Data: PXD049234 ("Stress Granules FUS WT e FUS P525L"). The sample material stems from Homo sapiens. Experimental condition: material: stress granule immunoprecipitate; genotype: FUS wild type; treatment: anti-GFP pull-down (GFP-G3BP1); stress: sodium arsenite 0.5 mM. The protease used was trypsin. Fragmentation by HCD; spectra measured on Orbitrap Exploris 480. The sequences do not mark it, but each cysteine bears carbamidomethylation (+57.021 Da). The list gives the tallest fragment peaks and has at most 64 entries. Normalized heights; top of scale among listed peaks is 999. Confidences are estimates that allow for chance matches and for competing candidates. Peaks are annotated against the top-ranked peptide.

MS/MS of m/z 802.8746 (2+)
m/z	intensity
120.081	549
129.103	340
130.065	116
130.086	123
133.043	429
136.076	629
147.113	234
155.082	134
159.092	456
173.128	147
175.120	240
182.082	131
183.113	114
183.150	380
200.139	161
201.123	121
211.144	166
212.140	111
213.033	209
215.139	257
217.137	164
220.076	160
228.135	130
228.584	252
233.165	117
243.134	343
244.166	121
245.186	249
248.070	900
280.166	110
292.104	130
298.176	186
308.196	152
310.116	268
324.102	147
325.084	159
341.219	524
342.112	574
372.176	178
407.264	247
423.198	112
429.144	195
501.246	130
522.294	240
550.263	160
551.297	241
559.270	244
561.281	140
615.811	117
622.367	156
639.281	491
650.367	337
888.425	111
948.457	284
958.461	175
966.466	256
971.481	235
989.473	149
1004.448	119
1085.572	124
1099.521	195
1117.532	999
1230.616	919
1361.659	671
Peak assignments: 182.082 is y1, 342.112 is y2, 429.144 is y3, 639.281 is y5, 551.297 is b5, 650.367 is b6, 966.466 is b10, 324.102 is y2-H2O, 948.457 is b10-H2O, 622.367 is a6, 280.166 is int SPI-H2O, 298.176 is int SPI, 308.196 is int PPL, 407.264 is int PPLV, 522.294 is int PPLVD, 133.043 is immonium C(cam), 136.076 is immonium Y, 159.092 is immonium W
First choice: WGPPLVDGGSPISCY
Confidence: 99%
Elemental formula: C73H105N17O22S; Precursor error: +0.4 ppm; From protein: Fibronectin type-III domain-containing protein 3A (FNDC3A, Q9Y2H6); Taxon: Homo sapiens; Specificity: one end was not made by the enzyme